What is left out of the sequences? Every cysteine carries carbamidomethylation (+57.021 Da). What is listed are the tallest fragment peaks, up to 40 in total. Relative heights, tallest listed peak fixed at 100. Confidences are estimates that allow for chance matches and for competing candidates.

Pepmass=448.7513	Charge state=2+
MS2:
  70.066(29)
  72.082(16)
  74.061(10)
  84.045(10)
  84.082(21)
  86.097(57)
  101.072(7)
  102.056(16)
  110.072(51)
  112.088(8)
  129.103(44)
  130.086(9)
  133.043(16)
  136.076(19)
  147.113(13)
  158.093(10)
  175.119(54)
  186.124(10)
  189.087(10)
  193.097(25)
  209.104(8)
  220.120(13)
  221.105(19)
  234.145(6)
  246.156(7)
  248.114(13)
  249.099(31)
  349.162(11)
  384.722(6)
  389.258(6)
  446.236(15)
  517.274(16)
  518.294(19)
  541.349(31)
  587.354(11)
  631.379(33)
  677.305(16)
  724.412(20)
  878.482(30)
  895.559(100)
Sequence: QHIELTR 0.90
Modified residues: none | Molecular formula: C38H65N13O12 | Monoisotopic mass: 895.4876 Da | Error: +0.5 ppm | Intensity explained: 38% | Bond coverage: 4 of 6 | Observed mass: 895.488 Da
Interpreted peaks:
  175.119 y1
  518.294 y4
  631.379 y5
  384.722 y6^2+
  158.093 y1-NH3
  248.114 b2-H2O
  249.099 b2-NH3
  101.072 a1
  74.061 imm(T)
  84.045 imm(E-H2O)
  86.097 imm(L/I)
  102.056 imm(E)
  110.072 imm(H)
  112.088 imm(R-NH3)

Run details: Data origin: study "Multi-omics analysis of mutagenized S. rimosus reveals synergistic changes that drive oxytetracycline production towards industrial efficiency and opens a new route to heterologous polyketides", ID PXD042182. Sample organism: Streptomyces rimosus subsp. rimosus. Sample details: material: cells. Proteolytic enzyme: trypsin. The peptides were measured on Q Exactive HF. Multiply charged fragments may be listed at their singly charged m/z, since the data were charge-deconvoluted.